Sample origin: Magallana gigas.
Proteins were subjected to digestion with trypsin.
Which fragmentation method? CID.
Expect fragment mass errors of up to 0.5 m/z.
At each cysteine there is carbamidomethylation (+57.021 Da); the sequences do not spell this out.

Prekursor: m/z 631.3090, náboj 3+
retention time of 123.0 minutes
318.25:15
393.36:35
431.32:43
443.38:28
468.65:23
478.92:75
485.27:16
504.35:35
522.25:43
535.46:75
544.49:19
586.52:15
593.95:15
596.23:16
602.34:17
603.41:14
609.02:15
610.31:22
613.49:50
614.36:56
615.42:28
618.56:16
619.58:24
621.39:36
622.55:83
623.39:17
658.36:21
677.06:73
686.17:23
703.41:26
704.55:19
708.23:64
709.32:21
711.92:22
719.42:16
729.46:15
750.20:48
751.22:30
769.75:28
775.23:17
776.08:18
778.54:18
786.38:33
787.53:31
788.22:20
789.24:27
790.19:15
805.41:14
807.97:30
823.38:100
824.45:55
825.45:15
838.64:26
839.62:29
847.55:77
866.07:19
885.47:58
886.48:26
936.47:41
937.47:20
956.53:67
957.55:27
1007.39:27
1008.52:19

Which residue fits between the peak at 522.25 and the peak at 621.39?
A difference of 99.14 is observed; it matches valine (V), residue mass 99.07.

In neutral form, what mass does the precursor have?
1890.905 Da [(m/z − 1.00728) × 3].

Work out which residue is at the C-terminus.
It is lysine (K).

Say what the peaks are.
522.25 -> y4, 621.39 -> y5 +V, 708.23 -> y6 +S, 823.38 -> y7 +D, 936.47 -> y8 +I, 504.35 -> y9++ +A, 711.92 -> y14++, 847.55 -> y17++ +GDV, 658.36 -> b7, 729.46 -> b8 +A, 786.38 -> b9 +G, 885.47 -> b10 +V, 443.38 -> b10++, 956.53 -> b11 +A, 478.92 -> b11++, 535.46 -> b12++ +I, 686.17 -> b15++ +DSV, 750.20 -> b16++ +E, 807.97 -> b17++ +D, 805.41 -> y7-H2O, 677.06 -> b15-H2O++, 709.32 -> y6 isotope, 824.45 -> y7 isotope, 886.48 -> b10 isotope, 937.47 -> y8 isotope, 957.55 -> b11 isotope

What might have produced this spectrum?
1. VVGDVGMAGVAIDSVEDMK (confidence 0.99)